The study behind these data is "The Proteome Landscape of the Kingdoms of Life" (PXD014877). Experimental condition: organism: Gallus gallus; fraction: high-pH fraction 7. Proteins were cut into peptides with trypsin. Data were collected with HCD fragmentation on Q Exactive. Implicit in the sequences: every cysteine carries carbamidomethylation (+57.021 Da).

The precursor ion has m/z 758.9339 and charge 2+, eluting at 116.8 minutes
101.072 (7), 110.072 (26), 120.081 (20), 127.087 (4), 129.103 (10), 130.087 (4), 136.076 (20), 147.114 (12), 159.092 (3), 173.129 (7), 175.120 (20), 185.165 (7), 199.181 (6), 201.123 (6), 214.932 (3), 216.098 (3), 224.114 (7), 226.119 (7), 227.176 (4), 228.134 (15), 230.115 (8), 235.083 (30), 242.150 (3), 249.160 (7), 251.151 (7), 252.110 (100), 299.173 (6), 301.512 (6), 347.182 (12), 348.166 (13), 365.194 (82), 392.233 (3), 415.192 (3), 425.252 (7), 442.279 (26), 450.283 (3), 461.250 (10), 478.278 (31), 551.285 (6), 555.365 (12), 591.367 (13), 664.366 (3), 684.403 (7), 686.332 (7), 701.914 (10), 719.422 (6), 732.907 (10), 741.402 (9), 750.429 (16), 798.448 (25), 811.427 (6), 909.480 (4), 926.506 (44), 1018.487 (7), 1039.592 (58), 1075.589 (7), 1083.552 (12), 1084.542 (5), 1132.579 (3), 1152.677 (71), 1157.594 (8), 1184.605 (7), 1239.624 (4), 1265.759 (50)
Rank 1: NHLLLQNELPAVR 0.99
Modifications: none; Theoretical neutral mass: 1515.8522 Da; Error: +0.7 ppm; Matched intensity: 75%; Cleavages seen: 10 of 12; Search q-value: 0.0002; Protein's organism: Gallus gallus; Order not fixed by the main ion series: P10-V12
Labelled peaks:
101.072 7 imm(Q)
110.072 26 imm(H)
120.081 20 unknown
127.087 4 unknown
129.103 10 unknown
130.087 4 unknown
136.076 20 unknown
147.114 12 unknown
159.092 3 unknown
173.129 7 unknown
175.120 20 y_1
185.165 7 unknown
199.181 6 internal LL-CO
201.123 6 unknown
214.932 3 unknown
216.098 3 unknown
224.114 7 a_2
226.119 7 unknown
227.176 4 internal LL
228.134 15 unknown
230.115 8 unknown
235.083 30 b_2-NH3
242.150 3 internal LQ
249.160 7 unknown
251.151 7 internal HL
252.110 100 b_2
299.173 6 unknown
301.512 6 unknown
347.182 12 b_3-H2O
348.166 13 b_3-NH3
365.194 82 b_3
392.233 3 unknown
415.192 3 unknown
425.252 7 y_4-NH3
442.279 26 y_4
450.283 3 a_4
461.250 10 b_4-NH3
478.278 31 b_4
551.285 6 unknown
555.365 12 y_5
591.367 13 b_5
664.366 3 unknown
684.403 7 y_6
686.332 7 unknown
701.914 10 y_12^2
719.422 6 b_6
732.907 10 unknown
741.402 9 unknown
750.429 16 precursor-NH3^2
798.448 25 y_7
811.427 6 unknown
909.480 4 y_8-NH3
926.506 44 y_8
1018.487 7 unknown
1039.592 58 y_9
1075.589 7 b_9
1083.552 12 unknown
1084.542 5 unknown
1132.579 3 unknown
1152.677 71 y_10
1157.594 8 unknown
1184.605 7 unknown
1239.624 4 unknown
1265.759 50 y_11